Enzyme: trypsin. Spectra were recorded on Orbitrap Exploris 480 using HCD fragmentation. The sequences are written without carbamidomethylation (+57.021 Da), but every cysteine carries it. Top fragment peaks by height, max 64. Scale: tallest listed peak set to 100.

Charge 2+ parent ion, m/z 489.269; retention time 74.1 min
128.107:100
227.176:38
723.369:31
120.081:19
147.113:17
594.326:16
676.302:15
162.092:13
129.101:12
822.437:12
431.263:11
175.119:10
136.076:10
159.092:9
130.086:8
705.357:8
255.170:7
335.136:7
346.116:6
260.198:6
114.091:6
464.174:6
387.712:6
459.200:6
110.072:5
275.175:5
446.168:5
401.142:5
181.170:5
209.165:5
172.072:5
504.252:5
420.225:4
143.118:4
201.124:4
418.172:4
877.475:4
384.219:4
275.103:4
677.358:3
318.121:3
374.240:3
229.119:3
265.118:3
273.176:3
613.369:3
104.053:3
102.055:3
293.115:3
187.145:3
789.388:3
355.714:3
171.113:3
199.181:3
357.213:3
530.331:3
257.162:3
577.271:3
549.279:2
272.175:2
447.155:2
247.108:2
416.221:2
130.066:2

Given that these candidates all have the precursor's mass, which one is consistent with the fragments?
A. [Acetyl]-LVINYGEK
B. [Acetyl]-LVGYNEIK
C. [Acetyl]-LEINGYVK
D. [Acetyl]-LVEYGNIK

D, [Acetyl]-LVEYGNIK. b and y ions that find a matching peak: 4 for A, 5 for B, 2 for C and 8 for D.

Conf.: 85%
Assigned peaks: 147.113 y1; 260.198 y2; 374.240 y3; 431.263 y4; 594.326 y5; 723.369 y6; 822.437 y7; 255.170 b2; 129.101 y1-H2O; 130.086 y1-NH3; 357.213 y3-NH3; 705.357 y6-H2O; 128.107 a1; 227.176 a2; 172.072 int GN; 201.124 int VE-CO; 229.119 int VE; 265.118 int EY-CO; 275.103 int EY-H2O; 293.115 int EY; 335.136 int YGN; 102.055 immonium E; 136.076 immonium Y